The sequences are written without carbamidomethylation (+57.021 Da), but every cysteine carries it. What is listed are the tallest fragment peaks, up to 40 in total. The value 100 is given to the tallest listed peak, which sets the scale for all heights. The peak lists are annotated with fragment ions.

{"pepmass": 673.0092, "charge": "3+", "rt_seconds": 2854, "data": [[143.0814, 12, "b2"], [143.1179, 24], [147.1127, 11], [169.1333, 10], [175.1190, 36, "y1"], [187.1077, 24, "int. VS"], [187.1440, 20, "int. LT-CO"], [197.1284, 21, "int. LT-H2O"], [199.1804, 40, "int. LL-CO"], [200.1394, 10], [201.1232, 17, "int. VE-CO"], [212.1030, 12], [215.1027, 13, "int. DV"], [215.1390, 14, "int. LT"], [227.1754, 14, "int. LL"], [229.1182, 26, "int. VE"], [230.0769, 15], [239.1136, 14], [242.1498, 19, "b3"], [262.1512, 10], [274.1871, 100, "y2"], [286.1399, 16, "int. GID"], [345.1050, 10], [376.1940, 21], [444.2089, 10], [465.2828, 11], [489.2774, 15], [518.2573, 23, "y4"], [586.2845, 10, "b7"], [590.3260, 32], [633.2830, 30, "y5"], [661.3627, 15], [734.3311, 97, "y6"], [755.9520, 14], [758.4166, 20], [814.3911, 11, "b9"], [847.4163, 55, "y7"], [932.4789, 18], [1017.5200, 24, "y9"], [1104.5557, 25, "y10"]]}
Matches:
1. AAVESAGIDVSGLLTDEDVR: firm, 99%
Calculated mass: 2016.0011 Da
Matched intensity: 70%
Backbone bonds with an ion: 12 of 19
From protein: Fructokinase (scrK, C7G9C4)
Position in protein: 69-88
Organism: Roseburia intestinalis
Order taken from the database: E4-G7, I8-D9, G12-L13, E17-D18

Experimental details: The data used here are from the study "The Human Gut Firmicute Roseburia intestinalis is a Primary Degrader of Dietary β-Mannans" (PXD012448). The sample was prepared from Roseburia intestinalis L1-82. Sample details: strain: L1-82; genome: PRJNA30005; medium: YCFA with 0.5% acetylated galactoglucomannan; time: mid-exponential phase. Enzyme: trypsin. The spectra come from Q Exactive, and fragmentation was by HCD.